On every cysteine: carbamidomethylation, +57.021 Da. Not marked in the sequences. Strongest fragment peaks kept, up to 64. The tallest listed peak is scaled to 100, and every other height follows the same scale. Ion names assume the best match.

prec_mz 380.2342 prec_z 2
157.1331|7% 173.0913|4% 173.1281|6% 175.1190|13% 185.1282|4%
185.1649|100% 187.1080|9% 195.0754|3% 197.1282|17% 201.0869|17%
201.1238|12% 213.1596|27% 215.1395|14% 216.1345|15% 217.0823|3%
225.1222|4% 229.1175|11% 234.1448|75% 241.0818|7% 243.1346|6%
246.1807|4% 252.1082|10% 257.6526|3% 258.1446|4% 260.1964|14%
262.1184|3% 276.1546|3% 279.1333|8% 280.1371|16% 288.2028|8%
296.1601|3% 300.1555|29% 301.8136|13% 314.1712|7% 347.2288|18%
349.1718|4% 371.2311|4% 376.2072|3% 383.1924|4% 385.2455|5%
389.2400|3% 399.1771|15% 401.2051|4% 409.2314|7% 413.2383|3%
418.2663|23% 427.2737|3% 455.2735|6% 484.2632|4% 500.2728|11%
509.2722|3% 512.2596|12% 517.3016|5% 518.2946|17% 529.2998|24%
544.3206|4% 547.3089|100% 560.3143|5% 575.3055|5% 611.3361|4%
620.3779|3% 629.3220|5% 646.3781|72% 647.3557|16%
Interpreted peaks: [(547.3089, "y5"), (185.1649, "a2"), (234.1448, "y2"), (646.3781, "y6"), (300.1555, "internal-VEA"), (213.1596, "b2"), (529.2998, "y5-H2O"), (418.2663, "y4"), (347.2288, "y3"), (201.0869, "internal-EA"), (216.1345, "y2-H2O"), (201.1238, "y4-NH3++"), (229.1175, "internal-VE"), (314.1712, "internal-EAI"), (157.1331, "internal-AI-CO"), (385.2455, "a4"), (185.1282, "internal-AI"), (401.2051, "internal-EAIS"), (371.2311, "precursor-H2O++"), (173.0913, "internal-EA-CO"), (296.1601, "internal-EAI-H2O"), (413.2383, "b4")]
Match: IVEAISK 0.50; alternatively LVEAISK 0.50
Precursor neutral mass: 758.454 Da

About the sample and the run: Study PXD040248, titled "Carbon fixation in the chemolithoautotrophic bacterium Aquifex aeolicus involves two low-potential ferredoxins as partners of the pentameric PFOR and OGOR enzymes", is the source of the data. The sample was prepared from Aquifex aeolicus. Conditions of this sample: strain: VF5; material: cells; medium: SME mineral medium with thiosulfate under H2/CO2; time: late exponential phase; extract: total protein extract (5% SDS), S-Trap digestion. Digestion enzyme: trypsin. Acquisition: HCD on Q Exactive.